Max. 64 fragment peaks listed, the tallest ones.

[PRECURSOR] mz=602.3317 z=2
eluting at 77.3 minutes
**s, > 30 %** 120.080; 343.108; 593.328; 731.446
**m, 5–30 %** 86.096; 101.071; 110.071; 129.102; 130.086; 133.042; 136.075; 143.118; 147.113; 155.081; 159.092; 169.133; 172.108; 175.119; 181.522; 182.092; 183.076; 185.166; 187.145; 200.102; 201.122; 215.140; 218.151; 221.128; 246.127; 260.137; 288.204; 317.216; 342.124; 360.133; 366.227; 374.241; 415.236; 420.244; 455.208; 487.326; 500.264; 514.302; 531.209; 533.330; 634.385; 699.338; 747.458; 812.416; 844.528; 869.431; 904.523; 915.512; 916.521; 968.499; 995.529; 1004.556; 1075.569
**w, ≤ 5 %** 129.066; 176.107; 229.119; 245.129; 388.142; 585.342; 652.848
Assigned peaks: 147.113: y1+ | 218.151: y2+ | 317.216: y3+ | 374.241: y4+ | 487.326: y5+ | 634.385: y6+ | 731.446: y7+ | 366.227: y7++ | 844.528: y8+ | 1004.556: y9+ | 200.102: b2+ | 360.133: b3+ | 129.102: y1-H2O+ | 130.086: y1-NH3+ | 201.122: y2-NH3+ | 182.092: b2-H2O+ | 183.076: b2-NH3+ | 342.124: b3-H2O+ | 343.108: b3-NH3+ | 455.208: b4-H2O+ | 699.338: b6-H2O+ | 812.416: b7-H2O+ | 869.431: b8-H2O+ | 968.499: b9-H2O+ | 101.071: a1+ | 172.108: a2+ | 593.328: p-H2O++ | 245.129: int. PF | 415.236: int. PFLG | 514.302: int. PFLGV | 585.342: int. PFLGVA | 86.096: imm(L/I) | 120.080: imm(F) | 133.042: imm(C(cam))
Top hit: QAC[+57.0215]LPFLGVAK
Est. probability: 99%
Mods: carbamidomethylation on C3
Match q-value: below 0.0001
Observed mass: 1202.649 Da
Order not shown by the fragments: Q1-A2

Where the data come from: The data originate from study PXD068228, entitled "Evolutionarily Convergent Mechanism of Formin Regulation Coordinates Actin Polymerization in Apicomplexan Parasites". The material is from Toxoplasma gondii ME49. Sample conditions: strain: ME49; extract: in-gel tryptic digest. The proteins underwent trypsin digestion. The data come from Orbitrap Eclipse.